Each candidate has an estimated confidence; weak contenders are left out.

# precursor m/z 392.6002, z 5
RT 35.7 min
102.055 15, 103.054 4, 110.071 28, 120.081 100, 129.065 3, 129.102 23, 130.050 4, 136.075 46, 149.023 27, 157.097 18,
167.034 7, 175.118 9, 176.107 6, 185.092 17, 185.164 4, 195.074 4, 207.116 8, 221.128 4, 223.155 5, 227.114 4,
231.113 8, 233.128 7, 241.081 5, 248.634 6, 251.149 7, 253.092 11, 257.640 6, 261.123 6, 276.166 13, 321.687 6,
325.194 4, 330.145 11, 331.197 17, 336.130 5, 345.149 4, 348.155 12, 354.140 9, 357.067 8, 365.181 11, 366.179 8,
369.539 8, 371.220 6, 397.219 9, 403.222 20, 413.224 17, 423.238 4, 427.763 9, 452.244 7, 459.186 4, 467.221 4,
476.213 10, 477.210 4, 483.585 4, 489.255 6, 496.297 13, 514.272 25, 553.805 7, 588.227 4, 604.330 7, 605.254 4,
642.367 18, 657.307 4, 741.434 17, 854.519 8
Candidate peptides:
1. SPYQEFTDHLVKTHTR (0.99)
Intensity explained: 78%
Bonds covered: 14 of 15
Taxon: Homo sapiens
Residues whose order the peaks leave open: S1-P2
Peak annotations: 175.118 y1, 276.166 y2, 413.224 y3, 207.116 y3 2+, 514.272 y4, 257.640 y4 2+, 642.367 y5, 321.687 y5 2+, 741.434 y6, 371.220 y6 2+, 854.519 y7, 427.763 y7 2+, 496.297 y8 2+, 331.197 y8 3+, 553.805 y9 2+, 369.539 y9 3+, 604.330 y10 2+, 403.222 y10 3+, 452.244 y11 3+, 185.092 b2, 348.155 b3, 476.213 b4, 605.254 b5, 248.634 y4-H2O 2+, 330.145 b3-H2O, 459.186 b4-NH3, 588.227 b5-NH3, 157.097 a2, 223.155 internal-HL-CO, 233.128 internal-PY-CO, 251.149 internal-HL, 253.092 internal-DH, 261.123 internal-PY, 336.130 internal-TDH-H2O, 354.140 internal-TDH, 366.179 internal-DHL, 467.221 internal-TDHL, 102.055 imm E, 110.071 imm H, 120.081 imm F, 136.075 imm Y

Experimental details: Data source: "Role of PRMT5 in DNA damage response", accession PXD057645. Sample organism: Homo sapiens. The peptides result from digestion with trypsin. Which instrument and fragmentation? Orbitrap Exploris 240 and HCD.